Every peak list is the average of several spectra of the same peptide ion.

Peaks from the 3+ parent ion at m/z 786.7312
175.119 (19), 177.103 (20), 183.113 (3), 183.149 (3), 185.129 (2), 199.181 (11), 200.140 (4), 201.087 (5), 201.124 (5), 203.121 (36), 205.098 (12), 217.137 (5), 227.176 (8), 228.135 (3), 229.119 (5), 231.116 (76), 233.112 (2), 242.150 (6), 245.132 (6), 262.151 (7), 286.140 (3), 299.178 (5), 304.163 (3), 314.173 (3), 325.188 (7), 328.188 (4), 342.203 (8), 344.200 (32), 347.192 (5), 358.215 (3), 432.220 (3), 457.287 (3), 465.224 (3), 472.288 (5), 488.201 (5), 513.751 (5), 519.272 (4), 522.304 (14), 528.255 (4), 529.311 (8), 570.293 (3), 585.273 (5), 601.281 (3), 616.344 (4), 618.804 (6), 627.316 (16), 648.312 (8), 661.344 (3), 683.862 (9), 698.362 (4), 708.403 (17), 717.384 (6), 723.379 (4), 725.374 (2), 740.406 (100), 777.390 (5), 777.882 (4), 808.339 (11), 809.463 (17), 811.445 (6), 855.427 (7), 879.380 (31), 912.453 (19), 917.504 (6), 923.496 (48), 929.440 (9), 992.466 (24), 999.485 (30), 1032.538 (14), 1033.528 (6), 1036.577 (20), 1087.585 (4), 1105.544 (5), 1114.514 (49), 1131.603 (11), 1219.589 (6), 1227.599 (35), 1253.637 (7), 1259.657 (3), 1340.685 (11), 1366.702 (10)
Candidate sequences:
1) QVPSTMKVM(+15.99)ILDSGDPNGPLSR - 0.70
2) QVPSTM(+15.99)KVMILDSGDPNGPLSR - 0.25
The fragments leave the site open.
Protein match: LPS-assembly lipoprotein LptE (lptE, P0ADC1)
Species: Escherichia coli
Explained peaks under the best match: 175.119 is y1+, 183.113 is internal LS-H2O, 199.181 is internal IL-CO, 200.140 is a2+, 201.124 is internal LS, 227.176 is internal IL, 228.135 is b2+, 229.119 is internal LD, 262.151 is y2+, 286.140 is internal PST, 325.188 is b3+, 342.203 is internal ILD, 472.288 is y4+, 529.311 is y5+, 723.379 is y7-NH3+, 740.406 is y7+, 855.427 is y8+, 912.453 is y9+, 999.485 is y10+, 1114.514 is y11+, 1131.603 is b10+, 1227.599 is y12+, 1340.685 is y13+

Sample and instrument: Material from Escherichia coli was analysed. For these spectra the fragmentation method was HCD.